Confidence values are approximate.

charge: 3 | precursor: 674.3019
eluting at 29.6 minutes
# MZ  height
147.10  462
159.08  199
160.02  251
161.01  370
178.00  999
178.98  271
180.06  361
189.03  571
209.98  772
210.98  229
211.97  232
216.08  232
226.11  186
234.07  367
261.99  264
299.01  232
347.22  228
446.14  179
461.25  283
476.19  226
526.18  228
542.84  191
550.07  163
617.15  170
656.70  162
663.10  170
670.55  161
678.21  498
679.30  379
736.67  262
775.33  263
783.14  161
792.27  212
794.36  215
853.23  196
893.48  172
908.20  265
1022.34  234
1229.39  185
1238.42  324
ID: TSQLTDHSEETNSDELSK [confident]
Molecular formula: C80H129N23O38; Calculated monoisotopic mass: 2019.8869 Da; Share of listed intensity explained: 45%; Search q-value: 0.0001
Matched peaks: y1 = 147.10 | y2 = 234.07 | y3 = 347.22 | y4 = 476.19 | y6 = 678.21 | y7 = 792.27 | y8 = 893.48 | y9 = 1022.34 | y11 = 1238.42 | b2 = 189.03 | b3^2+ = 159.08 | b7 = 783.14 | b11 = 1229.39 | y2-H2O = 216.08 | y7-NH3 = 775.33 | b3-H2O = 299.01 | a2 = 161.01 | b8-NH3 or y15^2+ = 853.23

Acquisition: Proteins were cut into peptides with trypsin. Fragmentation: HCD. The fragment scans are low resolution (about ±0.5 m/z).